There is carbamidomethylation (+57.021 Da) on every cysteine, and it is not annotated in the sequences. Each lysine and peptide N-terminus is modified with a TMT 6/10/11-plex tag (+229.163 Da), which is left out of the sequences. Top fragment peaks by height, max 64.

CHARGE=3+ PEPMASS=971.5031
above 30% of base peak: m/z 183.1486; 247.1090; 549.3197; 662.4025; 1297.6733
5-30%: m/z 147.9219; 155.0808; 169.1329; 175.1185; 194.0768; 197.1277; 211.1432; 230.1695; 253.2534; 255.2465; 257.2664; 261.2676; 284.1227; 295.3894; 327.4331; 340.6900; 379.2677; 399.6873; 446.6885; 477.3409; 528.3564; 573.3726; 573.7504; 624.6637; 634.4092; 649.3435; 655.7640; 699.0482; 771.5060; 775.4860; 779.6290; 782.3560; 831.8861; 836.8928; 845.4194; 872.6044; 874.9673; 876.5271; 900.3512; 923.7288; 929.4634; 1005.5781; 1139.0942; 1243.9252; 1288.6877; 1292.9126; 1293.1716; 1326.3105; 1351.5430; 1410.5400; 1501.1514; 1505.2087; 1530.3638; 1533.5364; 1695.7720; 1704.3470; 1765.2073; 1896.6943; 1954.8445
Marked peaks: y1 (175.1185); y7 (845.4194); b3 (549.3197); b4 (662.4025); b5 (775.4860); b6 (876.5271); b7 (1005.5781); b10 (1288.6877); a4 (634.4092); cleaved tag (230.1695)
Best candidate: VYGILTEPGEMTSVFTLFGSHLER
Estimated confidence: fairly confident
Modifications: only the fixed ones; Elemental formula: C130[13C]4H207N30[15N]O39S; Precursor error: -4.0 ppm; Explained intensity: 17%; From protein: Sortilin-related receptor (MGAL_10B015520, A0A8B6DU92); Position in protein: 573-596; Species: Mytilus galloprovincialis; Order not fixed by the main ion series: V1-G3, P8-E10, M11-L17, F18-E23

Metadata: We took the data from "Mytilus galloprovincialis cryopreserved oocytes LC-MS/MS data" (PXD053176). The specimen is from Mytilus galloprovincialis. Recorded for this sample: material: oocytes; multiplexed conditions: seawater control, DMSO 1.5 M, ethylene glycol 1.5 M, each cryoprotectant with flash freezing or monitored slow freezing; fraction: 7. The peptides come from proteins digested with trypsin. Tandem mass spectra were obtained on LTQ Orbitrap Elite.